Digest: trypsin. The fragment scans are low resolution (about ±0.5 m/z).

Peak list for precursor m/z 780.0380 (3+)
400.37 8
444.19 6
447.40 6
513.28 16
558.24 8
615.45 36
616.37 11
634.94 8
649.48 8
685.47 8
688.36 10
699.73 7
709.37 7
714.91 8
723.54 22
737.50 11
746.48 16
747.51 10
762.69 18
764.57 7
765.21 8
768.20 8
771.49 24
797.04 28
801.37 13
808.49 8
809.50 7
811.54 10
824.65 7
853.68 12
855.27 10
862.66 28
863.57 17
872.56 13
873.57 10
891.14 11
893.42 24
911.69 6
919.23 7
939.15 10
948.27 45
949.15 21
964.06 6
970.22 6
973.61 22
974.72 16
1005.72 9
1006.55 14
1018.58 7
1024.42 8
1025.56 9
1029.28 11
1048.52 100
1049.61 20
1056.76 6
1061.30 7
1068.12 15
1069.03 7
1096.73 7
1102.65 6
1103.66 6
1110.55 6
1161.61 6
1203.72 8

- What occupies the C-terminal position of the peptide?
  Lysine, symbol K.

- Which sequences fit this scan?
  #1 AGLSDPNRPDGSFMFMGPTGVGK (confidence 99%)

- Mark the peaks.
  * 444.19 = b5
* 447.40 = y9^2
* 558.24 = y6
* 615.45 = y7
* 616.37 = y7+i
* 723.54 = b14^2
* 746.48 = y8
* 747.51 = y8+i
* 764.57 = y15^2
* 797.04 = b15^2
* 811.54 = b8
* 853.68 = b16-H2O^2
* 862.66 = b16^2
* 891.14 = b17^2
* 893.42 = y9
* 948.27 = y18^2
* 1005.72 = y19^2
* 1006.55 = b10-NH3 or y10-H2O
* 1018.58 = b20^2
* 1024.42 = y10
* 1048.52 = y20^2
* 1068.12 = b21^2

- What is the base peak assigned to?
  Peak at m/z 1048.52, assigned y20^2: the last 20 residues (SDPNRPDGSFMFMGPTGVGK), charge 2+.

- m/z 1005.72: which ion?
  The ion at m/z 1005.72 is y19^2, corresponding to the last 19 residues (DPNRPDGSFMFMGPTGVGK), charge 2+.

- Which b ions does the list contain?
  b5, b8, b14, b15, b16, b17, b20 and b21.

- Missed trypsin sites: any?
  Zero.